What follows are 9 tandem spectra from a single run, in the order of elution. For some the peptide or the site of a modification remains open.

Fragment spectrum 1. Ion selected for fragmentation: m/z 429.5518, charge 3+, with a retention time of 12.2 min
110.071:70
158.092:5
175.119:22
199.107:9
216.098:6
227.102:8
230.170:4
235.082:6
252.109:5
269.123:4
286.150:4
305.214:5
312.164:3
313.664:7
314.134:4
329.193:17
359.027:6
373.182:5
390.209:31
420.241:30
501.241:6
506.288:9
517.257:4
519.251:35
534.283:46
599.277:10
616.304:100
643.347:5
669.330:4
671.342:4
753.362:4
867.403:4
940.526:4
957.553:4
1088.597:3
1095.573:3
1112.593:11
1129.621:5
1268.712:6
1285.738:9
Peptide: (tmtpro)-N(deam)NHPESQR (prob. 0.99)
Peak assignments: 616.30: y5, 110.07: imm. H, 534.28: b2, 519.25: y4, 390.21: y3, 420.24: b1, 175.12: y1, 599.28: y5-NH3, 506.29: a2, 199.11: internal PE-CO, 227.10: internal PE, 501.24: y4-H2O, 216.10: internal SQ, 158.09: y1-NH3, 643.35: a3, 305.21: cleaved tag, 373.18: y3-NH3, 252.11: internal NH, 517.26: b2-NH3, 753.36: y6, 286.15: y2-NH3, 671.34: b3, 867.40: y7, 314.13: internal PES

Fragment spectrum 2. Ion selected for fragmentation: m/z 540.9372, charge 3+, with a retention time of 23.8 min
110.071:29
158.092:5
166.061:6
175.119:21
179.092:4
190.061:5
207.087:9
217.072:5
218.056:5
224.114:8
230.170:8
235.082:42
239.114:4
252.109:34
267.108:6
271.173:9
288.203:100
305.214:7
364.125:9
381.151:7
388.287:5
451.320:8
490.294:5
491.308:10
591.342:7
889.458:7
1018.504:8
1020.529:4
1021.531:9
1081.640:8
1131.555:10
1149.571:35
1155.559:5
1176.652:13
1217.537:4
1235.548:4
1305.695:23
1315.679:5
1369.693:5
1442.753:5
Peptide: NHEEEM(ox)K(tmtpro)DLR (prob. 0.70); something unlisted (prob. 0.30)
Peak assignments: 288.20: y2, 235.08: b2-NH3, 252.11: b2, 110.07: imm. H, 1305.70: y8-CH4SO, 175.12: y1, 1176.65: y7-CH4SO, 364.13: b3-NH3, 271.17: y2-NH3, 224.11: a2, 381.15: b3, 305.21: cleaved tag, 267.11: internal HE, 158.09: y1-NH3, 1442.75: y9-CH4SO, 1369.69: y8, 239.11: internal HE-CO

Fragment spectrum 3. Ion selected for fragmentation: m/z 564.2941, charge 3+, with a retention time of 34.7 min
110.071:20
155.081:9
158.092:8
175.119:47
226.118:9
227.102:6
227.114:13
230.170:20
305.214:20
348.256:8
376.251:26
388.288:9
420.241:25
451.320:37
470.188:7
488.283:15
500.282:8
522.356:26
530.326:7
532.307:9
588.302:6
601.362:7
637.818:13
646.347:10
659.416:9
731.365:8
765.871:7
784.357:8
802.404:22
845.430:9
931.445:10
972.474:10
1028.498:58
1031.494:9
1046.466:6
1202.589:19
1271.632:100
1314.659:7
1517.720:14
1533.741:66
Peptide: (tmtpro)-N(deam)SRPEANEALER (prob. 0.99)
Peak assignments: 1271.63: y11, 1028.50: y9, 175.12: y1, 420.24: b1, 802.40: y7, 305.21: cleaved tag, 488.28: y4, 637.82: b9(2+), 646.35: b3-NH3, 931.45: y8, 731.37: y6, 158.09: y1-NH3, 227.10: internal PE

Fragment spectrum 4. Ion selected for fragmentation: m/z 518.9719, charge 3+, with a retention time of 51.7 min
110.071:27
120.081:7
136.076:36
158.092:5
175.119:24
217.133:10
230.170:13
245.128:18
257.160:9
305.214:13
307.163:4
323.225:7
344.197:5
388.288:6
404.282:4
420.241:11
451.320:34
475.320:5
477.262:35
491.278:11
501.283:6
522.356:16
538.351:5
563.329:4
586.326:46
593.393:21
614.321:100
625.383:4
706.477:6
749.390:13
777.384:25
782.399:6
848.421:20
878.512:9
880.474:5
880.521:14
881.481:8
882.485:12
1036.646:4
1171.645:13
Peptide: (tmtpro)-DGHYAIAAK(tmtpro) picked at isotope +1 (prob. 0.99)
Peak assignments: 614.32: b3, 586.33: a3, 136.08: imm. Y, 477.26: b2, 451.32: y1, 110.07: imm. H, 777.38: b4, 593.39: y3, 848.42: b5, 522.36: y2, 749.39: a4, 305.21: cleaved tag, 420.24: b1, 706.48: y4

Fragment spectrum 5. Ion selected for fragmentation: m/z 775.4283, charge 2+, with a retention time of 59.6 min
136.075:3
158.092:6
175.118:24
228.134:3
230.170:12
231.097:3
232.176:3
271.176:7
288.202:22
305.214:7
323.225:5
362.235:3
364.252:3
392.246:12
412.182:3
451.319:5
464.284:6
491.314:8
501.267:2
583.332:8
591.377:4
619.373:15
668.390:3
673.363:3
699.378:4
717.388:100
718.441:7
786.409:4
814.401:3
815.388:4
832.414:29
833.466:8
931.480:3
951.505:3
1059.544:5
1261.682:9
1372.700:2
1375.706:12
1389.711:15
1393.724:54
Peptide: (tmtpro)-SVQVN(deam)GAATELR (prob. 0.99)
Peak assignments: 717.39: y7, 832.41: y8, 175.12: y1, 288.20: y2, 619.37: b3, 392.25: b1, 491.31: b2, 833.47: b5, 271.18: y2-NH3, 305.21: cleaved tag, 718.44: b4, 158.09: y1-NH3, 1059.54: y10, 699.38: y7-H2O, 815.39: y8-NH3, 591.38: a3, 931.48: y9, 814.40: y8-H2O, 231.10: internal TE, 364.25: a1, 228.13: internal VQ, 501.27: y4-NH3

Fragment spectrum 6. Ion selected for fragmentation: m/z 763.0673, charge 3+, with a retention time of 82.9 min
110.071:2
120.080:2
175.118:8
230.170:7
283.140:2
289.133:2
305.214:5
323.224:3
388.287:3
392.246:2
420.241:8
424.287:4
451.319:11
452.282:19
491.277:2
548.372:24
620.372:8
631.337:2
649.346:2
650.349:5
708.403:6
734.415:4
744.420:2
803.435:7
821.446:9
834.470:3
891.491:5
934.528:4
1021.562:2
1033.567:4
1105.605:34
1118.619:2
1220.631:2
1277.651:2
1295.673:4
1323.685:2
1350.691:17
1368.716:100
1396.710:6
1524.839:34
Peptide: (tmtpro)-FPANSISN(deam)GGSELC(cam)PK(tmtpro) (prob. 0.90)
Peak assignments: 548.37: y2, 452.28: b1, 451.32: y1, 821.45: b5, 620.37: b3, 803.44: b5-H2O, 708.40: y3, 305.21: cleaved tag, 734.42: b4, 424.29: a1, 934.53: b6, 1021.56: b7, 120.08: imm. F, 283.14: internal PAN

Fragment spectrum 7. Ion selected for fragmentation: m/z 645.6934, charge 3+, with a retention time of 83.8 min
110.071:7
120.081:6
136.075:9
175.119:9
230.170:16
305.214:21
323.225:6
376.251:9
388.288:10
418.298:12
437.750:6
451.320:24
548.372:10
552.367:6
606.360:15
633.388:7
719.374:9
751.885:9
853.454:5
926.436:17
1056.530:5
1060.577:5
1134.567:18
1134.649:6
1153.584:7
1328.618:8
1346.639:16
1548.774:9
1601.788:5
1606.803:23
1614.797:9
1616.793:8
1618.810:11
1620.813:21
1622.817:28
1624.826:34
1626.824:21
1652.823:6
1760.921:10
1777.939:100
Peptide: (tmtpro)-ASLQELDLSSNK(tmtpro) + a sodium ion in place of a proton (+21.982 Da) (site open) (prob. 0.30); something unlisted (prob. 0.70)
Peak assignments: 451.32: y1, 305.21: cleaved tag, 548.37: a3, 376.25: b1

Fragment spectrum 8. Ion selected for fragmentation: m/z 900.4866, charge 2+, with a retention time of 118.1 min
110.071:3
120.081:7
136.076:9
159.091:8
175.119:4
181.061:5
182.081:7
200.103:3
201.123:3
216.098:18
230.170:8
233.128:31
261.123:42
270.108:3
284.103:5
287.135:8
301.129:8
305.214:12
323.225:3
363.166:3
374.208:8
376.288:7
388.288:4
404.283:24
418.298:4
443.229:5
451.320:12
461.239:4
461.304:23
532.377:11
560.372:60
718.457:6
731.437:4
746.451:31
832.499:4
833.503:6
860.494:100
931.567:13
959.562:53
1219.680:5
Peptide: (tmtpro)-VGVWNVPYISQAY (prob. 0.99)
Peak assignments: 860.49: b5, 560.37: b3, 959.56: b6, 261.12: internal PY, 746.45: b4, 233.13: internal PY-CO, 404.28: b1, 461.30: b2, 216.10: internal SQ, 931.57: a6, 305.21: cleaved tag, 532.38: a3, 136.08: imm. Y, 374.21: internal PYI, 301.13: internal WN, 287.14: internal SQA, 159.09: imm. W, 182.08: y1, 376.29: a1, 718.46: a4, 1219.68: b8, 461.24: internal PYIS, 832.50: a5, 363.17: y3-H2O, 201.12: internal IS, 200.10: internal QA

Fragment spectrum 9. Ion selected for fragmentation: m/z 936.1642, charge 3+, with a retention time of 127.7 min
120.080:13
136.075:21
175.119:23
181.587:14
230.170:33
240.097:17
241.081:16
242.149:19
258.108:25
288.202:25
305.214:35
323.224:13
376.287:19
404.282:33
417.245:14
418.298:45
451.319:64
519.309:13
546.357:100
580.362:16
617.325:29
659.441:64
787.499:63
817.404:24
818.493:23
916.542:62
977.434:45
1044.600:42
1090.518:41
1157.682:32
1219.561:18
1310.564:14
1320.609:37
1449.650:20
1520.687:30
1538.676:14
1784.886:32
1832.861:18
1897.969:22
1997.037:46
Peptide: (tmtpro)-VSVLDYLSYAVYQQGDLDK(tmtpro), carrying a sodium ion in place of a proton (+21.982 Da) at an undetermined site (prob. 0.35); something unlisted (prob. 0.65)
Peak assignments: 451.32: y1, 305.21: cleaved tag, 404.28: b1, 818.49: b5, 136.08: imm. Y, 376.29: a1

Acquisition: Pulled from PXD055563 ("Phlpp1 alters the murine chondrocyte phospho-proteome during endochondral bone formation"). Source species: Mus musculus. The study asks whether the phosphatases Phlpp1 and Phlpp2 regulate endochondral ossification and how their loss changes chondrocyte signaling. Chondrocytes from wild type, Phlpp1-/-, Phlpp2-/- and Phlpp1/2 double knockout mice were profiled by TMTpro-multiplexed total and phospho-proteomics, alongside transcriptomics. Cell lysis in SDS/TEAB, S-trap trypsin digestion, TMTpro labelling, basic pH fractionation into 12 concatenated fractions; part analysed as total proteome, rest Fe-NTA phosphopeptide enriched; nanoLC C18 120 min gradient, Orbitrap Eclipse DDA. Experimental condition: material: chondrocytes; extract: total protein (unenriched); fraction: 05. Proteins were proteolysed with trypsin.